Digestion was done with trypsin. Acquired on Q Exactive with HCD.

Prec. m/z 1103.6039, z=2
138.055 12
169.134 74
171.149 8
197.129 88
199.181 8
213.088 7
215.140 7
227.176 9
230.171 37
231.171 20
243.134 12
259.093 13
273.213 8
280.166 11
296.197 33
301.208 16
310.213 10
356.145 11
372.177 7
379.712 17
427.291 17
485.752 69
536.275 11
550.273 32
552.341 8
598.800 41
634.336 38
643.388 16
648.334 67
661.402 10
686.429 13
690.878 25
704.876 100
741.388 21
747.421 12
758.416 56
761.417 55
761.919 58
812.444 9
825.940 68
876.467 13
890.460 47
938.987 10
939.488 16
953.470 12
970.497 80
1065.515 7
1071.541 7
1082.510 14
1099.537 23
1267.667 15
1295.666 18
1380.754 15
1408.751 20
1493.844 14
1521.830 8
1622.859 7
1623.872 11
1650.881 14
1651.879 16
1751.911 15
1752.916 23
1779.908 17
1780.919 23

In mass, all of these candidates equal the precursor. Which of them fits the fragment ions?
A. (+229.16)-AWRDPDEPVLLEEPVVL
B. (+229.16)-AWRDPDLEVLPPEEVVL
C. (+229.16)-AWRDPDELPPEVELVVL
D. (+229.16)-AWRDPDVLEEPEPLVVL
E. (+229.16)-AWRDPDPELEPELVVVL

The answer is A.

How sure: 99%
What each peak is: 169.13 internal PV-CO | 197.13 internal PV | 199.18 internal LL-CO | 213.09 internal DP | 215.14 internal LE-CO | 227.18 internal LL | 230.17 cleaved tag | 231.17 y2 | 243.13 internal LE | 259.09 internal EE | 273.21 a1 | 296.20 internal PVV | 301.21 b1 | 310.21 internal PVL | 356.15 internal EEP | 372.18 internal LEE | 427.29 y4 | 552.34 internal PVLLE | 598.80 b8^2+ | 643.39 b3 | 648.33 b9^2+ | 704.88 b10^2+ | 741.39 b4-NH3 | 758.42 b4 | 761.42 b11^2+ | 761.92 b11^2+ M+1 | 825.94 b12^2+ | 890.46 b13^2+ | 938.99 b14^2+ | 939.49 b14^2+ M+1 | 953.47 b6-NH3 | 970.50 b6 | 1071.54 a7 | 1082.51 b7-NH3 | 1099.54 b7 | 1267.67 a9 | 1295.67 b9 | 1380.75 a10 | 1408.75 b10 | 1521.83 b11 | 1650.88 b12 | 1651.88 b12 M+1 | 1751.91 a13 | 1752.92 a13 M+1 | 1779.91 b13 | 1780.92 b13 M+1